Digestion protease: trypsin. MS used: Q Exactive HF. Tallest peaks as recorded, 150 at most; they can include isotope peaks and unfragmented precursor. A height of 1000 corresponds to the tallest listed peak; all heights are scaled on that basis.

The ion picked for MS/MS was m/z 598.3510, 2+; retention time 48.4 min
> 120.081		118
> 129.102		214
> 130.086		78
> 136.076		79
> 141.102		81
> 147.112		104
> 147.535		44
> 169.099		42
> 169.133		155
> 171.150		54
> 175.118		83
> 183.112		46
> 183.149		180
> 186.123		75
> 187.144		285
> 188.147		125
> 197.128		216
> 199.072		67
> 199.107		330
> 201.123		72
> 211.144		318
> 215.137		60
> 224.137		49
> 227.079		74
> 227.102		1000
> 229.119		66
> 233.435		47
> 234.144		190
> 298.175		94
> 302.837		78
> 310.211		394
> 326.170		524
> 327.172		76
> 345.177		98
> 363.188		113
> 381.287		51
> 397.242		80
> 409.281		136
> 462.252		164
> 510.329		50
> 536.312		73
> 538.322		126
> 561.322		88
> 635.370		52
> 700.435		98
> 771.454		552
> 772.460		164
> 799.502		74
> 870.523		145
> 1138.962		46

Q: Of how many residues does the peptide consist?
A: Its length is 11 residues.

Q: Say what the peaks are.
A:
y1 147.11
y2 234.14
y3 363.19
y4 462.25
y5 561.32
y7 771.45
y8 870.52
b2 197.13
b3 326.17
b6 635.37
y1-H2O 129.10
y1-NH3 130.09
y3-H2O 345.18
a2 169.13
a3 298.18
int VPL 310.21
int VPLV 409.28
int PLVVE 538.32
b3 isotope 327.17
y7 isotope 772.46

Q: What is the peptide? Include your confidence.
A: VPEVPLVVESK
Posterior probability: 99%
Other possibilities: none close

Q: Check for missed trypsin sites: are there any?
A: None were missed.

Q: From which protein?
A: 60S ribosomal protein L4-B (Aud_006510, A0A8H3PB56, Aspergillus udagawae), residues 146 to 156; number of other genes with the same peptide: 3.

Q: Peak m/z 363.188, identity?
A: The identity of the m/z 363.188 peak is y3: the last 3 residues (ESK), charge 1+.

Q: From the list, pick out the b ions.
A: b2, b3 and b6.